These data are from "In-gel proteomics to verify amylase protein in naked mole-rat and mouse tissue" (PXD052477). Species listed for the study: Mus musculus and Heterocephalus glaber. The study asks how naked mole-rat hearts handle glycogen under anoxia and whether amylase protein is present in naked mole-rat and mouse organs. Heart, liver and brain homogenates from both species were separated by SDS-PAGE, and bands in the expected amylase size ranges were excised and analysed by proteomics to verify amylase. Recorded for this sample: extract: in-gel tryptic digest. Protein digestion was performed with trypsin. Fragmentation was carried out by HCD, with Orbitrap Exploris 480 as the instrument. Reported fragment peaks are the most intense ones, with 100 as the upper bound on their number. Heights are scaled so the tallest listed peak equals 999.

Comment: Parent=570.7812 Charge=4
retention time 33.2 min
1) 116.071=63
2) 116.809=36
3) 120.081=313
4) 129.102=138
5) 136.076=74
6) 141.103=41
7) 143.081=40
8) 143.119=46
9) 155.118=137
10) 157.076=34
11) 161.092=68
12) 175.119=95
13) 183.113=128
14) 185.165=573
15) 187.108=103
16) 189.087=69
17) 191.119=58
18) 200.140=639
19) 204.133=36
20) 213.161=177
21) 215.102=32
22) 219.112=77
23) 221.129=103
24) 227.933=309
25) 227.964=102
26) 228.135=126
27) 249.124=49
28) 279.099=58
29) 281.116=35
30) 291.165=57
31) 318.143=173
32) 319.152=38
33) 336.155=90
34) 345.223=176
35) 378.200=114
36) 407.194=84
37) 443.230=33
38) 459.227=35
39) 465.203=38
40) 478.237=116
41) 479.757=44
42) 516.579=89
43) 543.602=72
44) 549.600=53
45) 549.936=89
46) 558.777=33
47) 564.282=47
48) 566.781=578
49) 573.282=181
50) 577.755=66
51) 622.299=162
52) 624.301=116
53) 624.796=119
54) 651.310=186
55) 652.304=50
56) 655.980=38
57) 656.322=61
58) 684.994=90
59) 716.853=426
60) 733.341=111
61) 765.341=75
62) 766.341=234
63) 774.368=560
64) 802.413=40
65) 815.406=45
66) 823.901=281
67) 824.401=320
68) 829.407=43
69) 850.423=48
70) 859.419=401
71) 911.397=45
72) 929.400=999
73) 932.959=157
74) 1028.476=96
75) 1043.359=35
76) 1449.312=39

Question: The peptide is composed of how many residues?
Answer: 20 residues long.

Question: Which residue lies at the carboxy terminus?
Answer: That is arginine (R).

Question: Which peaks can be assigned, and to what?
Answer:
- 175.119: y1 +R
- 345.223: y3 +VA
- 802.413: y7
- 479.757: y8²⁺ +R
- 566.781: y9²⁺ +C(pam)
- 624.301: y10²⁺ +D
- 459.227: y11³⁺ +K
- 716.853: y12²⁺ +G
- 478.237: y12³⁺
- 774.368: y13²⁺ +D
- 516.579: y13³⁺
- 823.901: y14²⁺ +V
- 549.600: y14³⁺
- 859.419: y15²⁺ +A
- 573.282: y15³⁺
- 932.959: y16²⁺ +F
- 622.299: y16³⁺
- 655.980: y17³⁺ +T
- 684.994: y18³⁺ +S
- 228.135: b2 +NL
- 443.230: y4-NH3
- 850.423: y15-H2O²⁺
- 200.140: a2
- 161.092: internal-ST-CO
- 187.108: internal-VD-CO
- 189.087: internal-ST
- 191.119: internal-FA-CO
- 215.102: internal-VD
- 219.112: internal-FA
- 221.129: internal-TF-CO
- 249.124: internal-TF
- 318.143: internal-STF-H2O
- 336.155: internal-STF
- 407.194: internal-STFA
- 120.081: immonium F
- 549.936: y14³⁺ isotope
- 824.401: y14²⁺ isotope

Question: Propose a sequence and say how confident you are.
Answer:
- NLSTFAVDGKDC(pam)RVNEDVAR (90%)

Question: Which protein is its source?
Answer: ES1 protein homolog, mitochondrial isoform X1 (CUNH21orf33, A0AAX6P2N6, Heterocephalus glaber), residues 147 to 166 (shared; other genes: 1).